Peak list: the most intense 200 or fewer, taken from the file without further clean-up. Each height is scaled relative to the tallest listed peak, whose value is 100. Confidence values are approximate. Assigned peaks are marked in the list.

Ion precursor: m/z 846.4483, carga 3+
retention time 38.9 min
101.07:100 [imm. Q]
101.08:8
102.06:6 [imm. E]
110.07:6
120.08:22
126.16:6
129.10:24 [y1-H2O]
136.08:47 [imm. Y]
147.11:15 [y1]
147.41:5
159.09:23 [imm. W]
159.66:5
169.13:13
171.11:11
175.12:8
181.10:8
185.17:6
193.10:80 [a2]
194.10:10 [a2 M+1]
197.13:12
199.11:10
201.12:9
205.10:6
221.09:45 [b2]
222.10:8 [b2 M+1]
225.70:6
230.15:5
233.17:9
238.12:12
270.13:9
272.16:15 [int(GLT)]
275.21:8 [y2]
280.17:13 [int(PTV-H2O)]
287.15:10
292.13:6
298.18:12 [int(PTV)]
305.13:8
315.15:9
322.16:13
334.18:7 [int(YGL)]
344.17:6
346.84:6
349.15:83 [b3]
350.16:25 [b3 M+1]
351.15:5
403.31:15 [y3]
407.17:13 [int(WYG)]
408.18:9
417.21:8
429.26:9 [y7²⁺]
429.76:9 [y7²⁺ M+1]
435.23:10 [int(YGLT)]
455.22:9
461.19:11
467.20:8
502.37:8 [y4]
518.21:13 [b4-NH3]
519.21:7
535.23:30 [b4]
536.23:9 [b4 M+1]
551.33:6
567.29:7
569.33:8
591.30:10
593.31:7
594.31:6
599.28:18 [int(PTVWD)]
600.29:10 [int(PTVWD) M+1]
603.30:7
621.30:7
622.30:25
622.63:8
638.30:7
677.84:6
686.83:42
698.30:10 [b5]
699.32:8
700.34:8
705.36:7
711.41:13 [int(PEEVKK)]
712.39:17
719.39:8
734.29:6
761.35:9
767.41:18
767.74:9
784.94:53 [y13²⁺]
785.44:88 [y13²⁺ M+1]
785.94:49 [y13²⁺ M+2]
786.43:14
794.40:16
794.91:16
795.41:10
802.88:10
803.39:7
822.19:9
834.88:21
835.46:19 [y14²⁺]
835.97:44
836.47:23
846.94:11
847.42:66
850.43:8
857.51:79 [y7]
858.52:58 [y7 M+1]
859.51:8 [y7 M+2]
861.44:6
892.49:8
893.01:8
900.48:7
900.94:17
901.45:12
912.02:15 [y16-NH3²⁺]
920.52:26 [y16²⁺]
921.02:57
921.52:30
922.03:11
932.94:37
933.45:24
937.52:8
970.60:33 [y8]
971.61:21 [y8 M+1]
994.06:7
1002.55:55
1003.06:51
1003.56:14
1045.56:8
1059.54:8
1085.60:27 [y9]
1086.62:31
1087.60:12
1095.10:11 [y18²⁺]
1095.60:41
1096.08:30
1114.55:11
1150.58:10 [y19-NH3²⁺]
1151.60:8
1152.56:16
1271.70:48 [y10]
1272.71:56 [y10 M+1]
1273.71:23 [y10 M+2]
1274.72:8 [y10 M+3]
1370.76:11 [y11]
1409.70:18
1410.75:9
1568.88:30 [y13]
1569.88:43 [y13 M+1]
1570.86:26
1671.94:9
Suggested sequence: GYQWYGLTPTVWDIPEEVKKK
Confidence: 99%
PTMs: none | Molecular formula: C121H177N27O33 | Backbone bonds with an ion: 15 of 20 | From protein: BFD-like [2Fe-2S] binding domain-containing protein (SAMN02745219_01412, A0A1M6F9S6) | Precursor neutral mass: 2536.323 Da

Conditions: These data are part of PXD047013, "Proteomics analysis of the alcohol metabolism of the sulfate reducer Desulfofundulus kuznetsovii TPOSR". Organism: Desulfofundulus sp. TPOSR. Conditions of this sample: strain: TPOSR (DSM 110707); genome: GCF_011393055.1; material: cells; treatment: lactate (20 mM) as electron donor; time: mid-exponential phase. The protein sample was treated with trypsin for digestion. The fragmentation method was HCD, and the measurements were made on Orbitrap Exploris 480.